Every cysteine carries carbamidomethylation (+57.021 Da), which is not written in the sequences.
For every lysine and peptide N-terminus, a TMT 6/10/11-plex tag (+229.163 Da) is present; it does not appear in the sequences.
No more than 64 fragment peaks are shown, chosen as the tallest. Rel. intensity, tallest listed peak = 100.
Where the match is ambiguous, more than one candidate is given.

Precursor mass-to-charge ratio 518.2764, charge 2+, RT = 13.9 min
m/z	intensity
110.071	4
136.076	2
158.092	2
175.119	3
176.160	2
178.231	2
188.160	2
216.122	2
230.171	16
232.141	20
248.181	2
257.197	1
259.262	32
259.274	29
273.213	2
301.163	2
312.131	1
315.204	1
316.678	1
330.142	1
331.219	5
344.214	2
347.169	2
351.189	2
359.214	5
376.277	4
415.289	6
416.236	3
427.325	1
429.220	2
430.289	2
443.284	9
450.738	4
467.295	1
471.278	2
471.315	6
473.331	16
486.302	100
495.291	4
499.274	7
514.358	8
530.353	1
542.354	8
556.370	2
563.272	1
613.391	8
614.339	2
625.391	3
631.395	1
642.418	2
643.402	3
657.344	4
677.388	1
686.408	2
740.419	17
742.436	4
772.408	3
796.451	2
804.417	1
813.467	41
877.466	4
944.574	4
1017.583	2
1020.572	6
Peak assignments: 175.12 y1; 232.14 y2; 347.17 y3; 344.21 b2; 443.28 b3; 542.35 b4; 804.42 b6; 158.09 y1-NH3; 330.14 y3-NH3; 625.39 b5-CH4SO; 740.42 b6-CH4SO; 415.29 a3; 514.36 a4; 230.17 whole tag
Top candidate: GGVVM[+15.9949]DGR - 90%
PTMs: oxidation on M5
Monoisotopic mass: 1034.5382 Da
Precursor mass error: +0.1 ppm
Bonds covered: 6 of 7
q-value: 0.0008
Organism: Bacillus subtilis

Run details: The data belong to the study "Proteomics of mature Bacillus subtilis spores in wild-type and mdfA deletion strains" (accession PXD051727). Organism(s): Bacillus subtilis PY79. Experimental condition: strain: PY79; material: mature spores; extract: high pH reversed-phase peptide fraction; fraction: 2. The sample was digested using trypsin. Instrument | Orbitrap Fusion.